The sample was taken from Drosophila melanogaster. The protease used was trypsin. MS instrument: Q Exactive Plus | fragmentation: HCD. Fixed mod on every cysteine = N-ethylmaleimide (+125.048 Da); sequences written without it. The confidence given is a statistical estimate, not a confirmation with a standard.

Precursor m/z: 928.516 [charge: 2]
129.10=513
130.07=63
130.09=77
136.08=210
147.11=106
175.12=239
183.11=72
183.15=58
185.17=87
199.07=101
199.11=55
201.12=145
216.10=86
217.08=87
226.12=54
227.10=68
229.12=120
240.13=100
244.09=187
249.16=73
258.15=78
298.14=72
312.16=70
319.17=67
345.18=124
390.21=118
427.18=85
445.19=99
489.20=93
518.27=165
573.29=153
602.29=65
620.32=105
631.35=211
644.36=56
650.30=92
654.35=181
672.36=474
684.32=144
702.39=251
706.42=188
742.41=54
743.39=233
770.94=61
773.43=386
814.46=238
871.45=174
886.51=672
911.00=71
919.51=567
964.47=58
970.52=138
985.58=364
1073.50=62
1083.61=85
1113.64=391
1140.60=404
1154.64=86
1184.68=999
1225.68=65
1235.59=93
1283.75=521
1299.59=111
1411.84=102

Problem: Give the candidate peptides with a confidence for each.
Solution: EVSEKVAQVLAALQAGSR (99%)

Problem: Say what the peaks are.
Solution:
175.12	y1+
319.17	y3+
390.21	y4+
518.27	y5+
631.35	y6+
702.39	y7+
773.43	y8+
886.51	y9+
985.58	y10+
1113.64	y11+
1184.68	y12+
1283.75	y13+
1411.84	y14+
706.42	y14++
770.94	y15++
814.46	y16++
229.12	b2+
445.19	b4+
573.29	b5+
672.36	b6+
743.39	b7+
871.45	b8+
970.52	b9+
1083.61	b10+
1154.64	b11+
1225.68	b12+
298.14	b3-H2O+
427.18	b4-H2O+
654.35	b6-H2O+
201.12	a2+
644.36	a6+
919.51	precursor-H2O++
199.07	int. SE-H2O
216.10	int. AGS
217.08	int. SE
240.13	int. EK-H2O
258.15	int. EK
345.18	int. SEK